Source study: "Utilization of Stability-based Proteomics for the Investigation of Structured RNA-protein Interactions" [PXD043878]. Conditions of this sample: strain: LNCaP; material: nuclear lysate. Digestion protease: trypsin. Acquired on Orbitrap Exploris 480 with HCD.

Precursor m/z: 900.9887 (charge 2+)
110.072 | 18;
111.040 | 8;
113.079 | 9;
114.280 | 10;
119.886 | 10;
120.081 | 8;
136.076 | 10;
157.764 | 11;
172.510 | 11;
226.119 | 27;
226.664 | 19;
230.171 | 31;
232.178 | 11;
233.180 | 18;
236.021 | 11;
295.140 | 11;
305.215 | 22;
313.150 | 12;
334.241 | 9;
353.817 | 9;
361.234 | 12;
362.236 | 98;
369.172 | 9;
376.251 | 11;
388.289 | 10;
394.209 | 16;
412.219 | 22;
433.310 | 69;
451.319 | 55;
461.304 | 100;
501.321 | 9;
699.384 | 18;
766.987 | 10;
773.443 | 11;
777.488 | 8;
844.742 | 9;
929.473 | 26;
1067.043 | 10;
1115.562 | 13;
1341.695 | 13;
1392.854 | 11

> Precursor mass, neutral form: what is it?
Take the m/z, subtract 1.00728, multiply what remains by 2, and you get 1799.963 Da.

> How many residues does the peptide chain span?
Residues: 11.

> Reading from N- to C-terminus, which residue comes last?
Lysine, i.e. K.

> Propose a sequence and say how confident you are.
[+304.2071]-GVPQSVTEC[+45.9877]VK[+304.2071] (confident, 99%)

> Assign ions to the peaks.
internal PQ = 226.119; internal PQS-H2O = 295.140; intact tag = 305.215; internal PQS = 313.150; a(1) = 334.241; b(1) = 362.236; internal VPQS = 412.219; a(2) = 433.310; y(1) = 451.319; b(2) = 461.304; y(3) = 699.384; b(5) = 773.443; y(5) = 929.473; y(7) = 1115.562

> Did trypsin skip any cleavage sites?
Zero missed sites.

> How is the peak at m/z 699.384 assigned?
You are looking at y(3) at m/z 699.384, which corresponds to the last 3 residues (CVK), charge 1+.

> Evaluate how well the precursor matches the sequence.
Calculation gives m/z 900.9958, hence an error of -7.9 ppm.